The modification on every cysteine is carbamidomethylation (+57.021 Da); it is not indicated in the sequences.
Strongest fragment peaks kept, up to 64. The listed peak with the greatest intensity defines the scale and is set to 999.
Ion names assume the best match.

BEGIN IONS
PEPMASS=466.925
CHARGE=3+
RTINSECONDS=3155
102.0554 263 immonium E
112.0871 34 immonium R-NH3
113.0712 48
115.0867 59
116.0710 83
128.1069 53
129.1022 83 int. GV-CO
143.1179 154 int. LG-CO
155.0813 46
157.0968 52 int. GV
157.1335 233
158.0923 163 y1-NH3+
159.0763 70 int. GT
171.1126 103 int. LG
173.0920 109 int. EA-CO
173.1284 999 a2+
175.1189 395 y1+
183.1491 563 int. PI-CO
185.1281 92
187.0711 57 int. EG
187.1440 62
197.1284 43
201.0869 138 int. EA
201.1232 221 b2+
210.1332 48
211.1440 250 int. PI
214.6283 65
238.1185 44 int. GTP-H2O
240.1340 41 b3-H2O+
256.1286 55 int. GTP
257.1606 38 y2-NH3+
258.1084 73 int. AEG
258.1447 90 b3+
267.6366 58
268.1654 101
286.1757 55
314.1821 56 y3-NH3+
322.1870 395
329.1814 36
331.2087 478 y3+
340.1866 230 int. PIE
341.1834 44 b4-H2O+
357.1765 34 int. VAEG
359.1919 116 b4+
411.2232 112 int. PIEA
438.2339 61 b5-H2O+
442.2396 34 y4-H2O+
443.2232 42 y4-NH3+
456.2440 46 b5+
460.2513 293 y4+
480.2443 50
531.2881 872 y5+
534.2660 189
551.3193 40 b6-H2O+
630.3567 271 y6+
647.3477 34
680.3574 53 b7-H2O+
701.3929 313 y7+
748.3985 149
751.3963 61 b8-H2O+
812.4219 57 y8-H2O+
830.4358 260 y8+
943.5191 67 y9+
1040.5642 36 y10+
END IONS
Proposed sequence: SLGTPIEAVAEGVR, confident
Modifications: none; Chemical formula: C60H103N17O21; Calculated mass: 1397.7514 Da; Matched intensity: 80%; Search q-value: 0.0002; Species: Synechococcus sp.; Residues whose order the peaks leave open: S1-L2, G12-V13

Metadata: In terms of species, the sample is from Synechococcus elongatus PCC 7942 = FACHB-805. Conditions of this sample: strain: PCC 7942; material: isolated thylakoid membranes; genotype: wild type; medium: BG11; treatment: growth light (40 µmol photons m-2 s-1); time: 14 days. Proteins were proteolysed with trypsin. The experiment used Q Exactive as its mass spectrometer.